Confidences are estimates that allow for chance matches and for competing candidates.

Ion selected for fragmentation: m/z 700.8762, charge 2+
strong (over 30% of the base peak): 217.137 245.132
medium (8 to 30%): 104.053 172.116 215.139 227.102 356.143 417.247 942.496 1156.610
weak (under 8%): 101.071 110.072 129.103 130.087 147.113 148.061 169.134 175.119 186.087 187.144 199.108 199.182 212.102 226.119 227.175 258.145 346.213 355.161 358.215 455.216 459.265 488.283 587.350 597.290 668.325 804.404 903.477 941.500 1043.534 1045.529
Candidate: MILTPEQ[Deamidated]VAAAQK - 0.95
Modified residues: deamidation on Q7
Chemical formula: C61H105N15O20S
Mass error: -0.2 ppm
Matched intensity: 82%
Precursor neutral mass: 1399.738 Da
Peak identities:
y1 +K	147.113
y3 +AQ	346.213
y4 +A	417.247
y5 +A	488.283
y6 +V	587.350
y9 +PEQ[Deamidated]	942.496
y10 +T	1043.534
y11 +L	1156.610
b2 +MI	245.132
b3 +L	358.215
b4 +T	459.265
y1-H2O	129.103
y1-NH3	130.087
y2-NH3	258.145
a2	217.137
int. LT-CO	187.144
int. TP	199.108
int. IL-CO	199.182
int. LT	215.139
int. PE	227.102
int. IL	227.175
int. PEQ[Deamidated]	356.143
int. PEQ[Deamidated]V	455.216
int. PEQ[Deamidated]VAA	597.290
imm(Q)	101.071
imm(M)	104.053

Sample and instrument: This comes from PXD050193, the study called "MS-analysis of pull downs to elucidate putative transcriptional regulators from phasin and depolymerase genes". The sample under study is from Cupriavidus necator H16. Recorded for this sample: strain: Re2058/pCB113 (derived from H16); material: promoter pull-down eluate from crude protein extract; medium: mineral salts medium with canola oil and urea; treatment: promoter DNA pull-down. Digest: trypsin. Instrument = Q Exactive HF. The peak lists were processed by MaxQuant, which moves fragments of known charge to their 1+ m/z.